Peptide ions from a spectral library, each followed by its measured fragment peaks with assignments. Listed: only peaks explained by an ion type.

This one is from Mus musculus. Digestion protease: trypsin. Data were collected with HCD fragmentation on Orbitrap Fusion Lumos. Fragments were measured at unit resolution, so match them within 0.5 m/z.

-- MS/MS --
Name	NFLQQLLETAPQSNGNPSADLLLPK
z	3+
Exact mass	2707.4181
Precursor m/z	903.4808
peak	m/z (Th)	abundance	label
1	226.2	284	y2-H2O
2	244.1	976	y2
3	262.1	286	b2
4	357.2	426	y3
5	375.2	231	b3
6	470.4	164	y4
7	477.5	265	y9++
8	631.4	181	b5
9	727.5	194	y14++
10	744.4	295	b6
11	776.1	1000	y15++
12	953.6	964	y9
13	954.6	437	y9 M+1
14	1064.0	171	b20++
15	1067.6	442	y10
16	1107.6	205	y11-NH3
17	1120.0	203	b21++
18	1158.7	212	b10 or y22-H2O++
19	1550.9	144	y15
20	1551.9	126	y15 M+1
Est. probability: 0.99

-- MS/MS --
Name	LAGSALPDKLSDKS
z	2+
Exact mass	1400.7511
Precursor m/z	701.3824
peak	m/z (Th)	abundance	label
1	157.1	179	a2
2	185.2	291	b2
3	216.1	101	y2-H2O
4	234.1	153	y2
5	242.1	124	b3
6	301.1	111	a4
7	311.2	100	b4-H2O
8	329.2	145	b4
9	382.3	189	b5-H2O
10	400.3	475	b5
11	436.3	136	y4
12	485.3	241	a6
13	513.3	249	b6
14	549.2	80	y5
15	580.8	184	y11++
16	609.5	404	y12++
17	645.2	503	y13++
18	889.5	1000	y8
19	890.4	587	y8 M+1
20	966.7	52	b10
21	984.6	47	y9-H2O
22	1002.6	239	y9
23	1003.5	118	y9 M+1
24	1053.7	54	b11
25	1054.8	44	b11 M+1
26	1073.7	156	y10
27	1074.8	60	y10 M+1
28	1168.7	171	b12
29	1169.7	138	b12 M+1
30	1217.7	243	y12
31	1218.7	147	y12 M+1
Est. probability: 0.99

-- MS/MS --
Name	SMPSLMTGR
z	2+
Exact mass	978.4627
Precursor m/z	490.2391
peak	m/z (Th)	abundance	label
1	191.1	278	a2
2	201.1	69	b2-H2O
3	219.2	103	b2
4	381.3	1000	y7++
5	464.1	119	y4
6	560.4	40	y5-NH3
7	577.3	203	y5
8	578.4	53	y5 M+1
9	664.4	223	y6
10	761.4	489	y7
11	762.4	268	y7 M+1
Est. probability: 0.99

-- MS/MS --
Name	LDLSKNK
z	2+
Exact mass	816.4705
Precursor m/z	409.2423
peak	m/z (Th)	abundance	label
1	129.1	629	y1-H2O
2	147.1	177	y1
3	201.1	433	a2
4	229.0	1000	b2
5	261.1	225	y2
6	295.2	293	y5++
7	353.1	120	y6++
8	389.3	233	y3
9	400.0	276	precursor-H2O++
10	476.3	550	y4
11	477.2	123	y4 M+1
12	557.4	83	b5
13	589.4	691	y5
14	590.4	261	y5 M+1
15	671.3	75	b6
16	687.3	123	y6-NH3
17	704.3	771	y6
18	705.4	375	y6 M+1
Est. probability: 0.99

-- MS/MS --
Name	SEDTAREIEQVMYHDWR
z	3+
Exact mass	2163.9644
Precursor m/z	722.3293
peak	m/z (Th)	abundance	label
1	136.1	169	immonium Y
2	159.2	225	immonium W
3	175.1	97	y1
4	189.1	208	a2
5	200.2	101	b2-NH3
6	217.2	212	b2
7	307.2	164	y4++
8	361.2	1000	y2
9	362.2	154	y2 M+1
10	388.8	278	y5++
11	454.4	237	y6++
12	476.3	114	y3
13	503.9	179	y7++
14	516.4	159	b9++
15	580.5	411	b10++
16	612.3	138	y14+++
17	613.3	316	y4
18	629.8	110	b11++
19	716.7	331	precursor-H2O+++
20	776.4	518	y5
21	777.5	203	y5 M+1
22	902.7	530	b15++
23	907.4	471	y6
24	908.4	238	y6 M+1
25	975.1	323	y15++
26	1006.5	131	y7
27	1007.4	79	y7 M+1
28	1031.5	253	b9
29	1032.5	90	b9 M+1
30	1134.7	80	y8
31	1159.5	293	b10
32	1160.6	154	b10 M+1
33	1258.7	154	b11
34	1259.7	72	b11 M+1
35	1389.7	109	b12
Est. probability: 0.99